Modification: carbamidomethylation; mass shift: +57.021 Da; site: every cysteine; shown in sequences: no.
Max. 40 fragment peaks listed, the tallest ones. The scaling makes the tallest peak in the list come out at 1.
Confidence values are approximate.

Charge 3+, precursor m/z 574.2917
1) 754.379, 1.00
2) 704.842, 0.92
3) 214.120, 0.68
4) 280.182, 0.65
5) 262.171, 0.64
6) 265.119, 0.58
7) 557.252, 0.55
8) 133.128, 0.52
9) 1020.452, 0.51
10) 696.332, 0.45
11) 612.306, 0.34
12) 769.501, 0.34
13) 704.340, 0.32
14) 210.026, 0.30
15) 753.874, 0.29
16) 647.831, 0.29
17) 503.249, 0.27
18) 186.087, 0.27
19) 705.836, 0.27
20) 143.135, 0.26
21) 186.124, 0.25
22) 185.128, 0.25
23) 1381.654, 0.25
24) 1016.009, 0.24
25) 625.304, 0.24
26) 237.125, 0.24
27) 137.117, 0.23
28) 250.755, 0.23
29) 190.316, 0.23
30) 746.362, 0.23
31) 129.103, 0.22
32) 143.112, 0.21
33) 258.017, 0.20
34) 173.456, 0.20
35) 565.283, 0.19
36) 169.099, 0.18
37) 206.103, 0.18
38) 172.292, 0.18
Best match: GGVVNAAK(+4.03)EEHETDEK(+4.03) (90%)
PTMs: a SILAC label on K8 and a SILAC label on K16 | Mass error: +1.0 ppm | Explained intensity: 50% | Backbone bonds with an ion: 7 of 15 | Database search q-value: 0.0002 | Source protein: U2 snRNP-associated SURP motif-containing protein (U2SURP, O15042) | Taxon: Homo sapiens | Order taken from the database: G1-V3, A7-K8, E9-H11, E12-D14, E15-K16
Ions assigned: 133.13 y1-18; 186.09 int NA; 186.12 a3; 214.12 b3; 262.17 y2-18; 280.18 y2; 612.31 y10^2; 625.30 y5; 647.83 y11^2; 696.33 y12-17^2; 704.84 y12^2; 754.38 y13^2; 1020.45 y8

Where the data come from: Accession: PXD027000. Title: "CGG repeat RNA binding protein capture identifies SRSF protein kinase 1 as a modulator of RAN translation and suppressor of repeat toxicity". The sample originates from Homo sapiens. Experimental condition: strain: HEK293T; material: cells; extract: FLAG pull-down of PP7-tagged RNA. Cleavage enzyme: trypsin. MS2 spectra: HCD, acquired on Orbitrap Fusion.